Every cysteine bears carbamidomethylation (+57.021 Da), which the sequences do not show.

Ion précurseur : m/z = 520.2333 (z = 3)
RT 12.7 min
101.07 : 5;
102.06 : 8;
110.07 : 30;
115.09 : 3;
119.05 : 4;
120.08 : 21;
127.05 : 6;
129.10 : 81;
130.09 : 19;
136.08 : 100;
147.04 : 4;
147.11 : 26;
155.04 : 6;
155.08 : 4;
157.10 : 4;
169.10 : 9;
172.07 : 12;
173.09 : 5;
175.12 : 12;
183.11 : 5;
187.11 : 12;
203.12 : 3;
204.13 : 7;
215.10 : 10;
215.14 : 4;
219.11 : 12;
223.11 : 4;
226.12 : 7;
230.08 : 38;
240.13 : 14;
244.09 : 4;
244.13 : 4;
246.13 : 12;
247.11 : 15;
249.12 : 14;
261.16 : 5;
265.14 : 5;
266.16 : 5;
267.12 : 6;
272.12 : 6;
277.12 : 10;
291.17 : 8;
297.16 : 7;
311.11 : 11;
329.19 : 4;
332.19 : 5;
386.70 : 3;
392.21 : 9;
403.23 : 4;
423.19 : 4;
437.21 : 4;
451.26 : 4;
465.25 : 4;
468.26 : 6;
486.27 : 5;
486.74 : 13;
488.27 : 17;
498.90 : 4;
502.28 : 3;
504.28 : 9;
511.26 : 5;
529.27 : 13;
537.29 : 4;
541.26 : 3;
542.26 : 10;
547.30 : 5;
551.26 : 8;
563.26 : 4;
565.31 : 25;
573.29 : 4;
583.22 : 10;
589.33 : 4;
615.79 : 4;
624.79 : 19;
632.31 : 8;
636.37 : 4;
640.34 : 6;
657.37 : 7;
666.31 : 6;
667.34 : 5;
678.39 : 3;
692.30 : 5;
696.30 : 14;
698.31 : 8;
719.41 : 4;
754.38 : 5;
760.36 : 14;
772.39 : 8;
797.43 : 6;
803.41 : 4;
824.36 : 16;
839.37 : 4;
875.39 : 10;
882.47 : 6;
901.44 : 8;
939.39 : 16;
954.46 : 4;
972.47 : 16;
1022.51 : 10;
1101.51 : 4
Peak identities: imm E 102.06 | imm H 110.07 | imm F 120.08 | y_1-H2O+ 129.10 | y_1-NH3+ 130.09 | imm Y 136.08 | y_1+ 147.11 | y_2-NH3+ 187.11 | y_2+ 204.13 | b_2-CH4SO+ 247.11 | y_5++ 265.14 | y_3+ 291.17 | b_2+ 311.11 | y_6++ 329.19 | y_7++ 386.70 | y_4+ 392.21 | y_9++ 486.74 | parent-CH4SO+++ 498.90 | y_5-H2O+ 511.26 | y_5+ 529.27 | y_10-H2O++ 542.26 | y_10++ 551.26 | y_11-H2O++ 615.79 | y_11++ 624.79 | y_6-NH3+ 640.34 | y_6+ 657.37 | y_12-CH4SO++ 666.31 | y_12++ 698.31 | y_7+ 772.39 | y_8+ 901.44 | y_9-H2O+ 954.46 | y_9+ 972.47 | y_10+ 1101.51
Proposed peptide: YM(+15.99)FEAEDKHTSGK [99%]
PTMs: oxidation on M2
Precursor mass error: +0.7 ppm
Share of listed intensity explained: 50%
Bonds covered: 12 of 12
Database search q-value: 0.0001
Protein: Titin (TTN, Q8WZ42)
Protein positions: 12836-12848
Protein's organism: Homo sapiens
Precursor neutral mass: 1557.678 Da

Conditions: The sample under study is from Homo sapiens. Experimental condition: material: right atrium biopsy; clinical group: mitral valve regurgitation; fraction: 2. Digest: trypsin. Fragmentation: HCD; instrument: Q Exactive.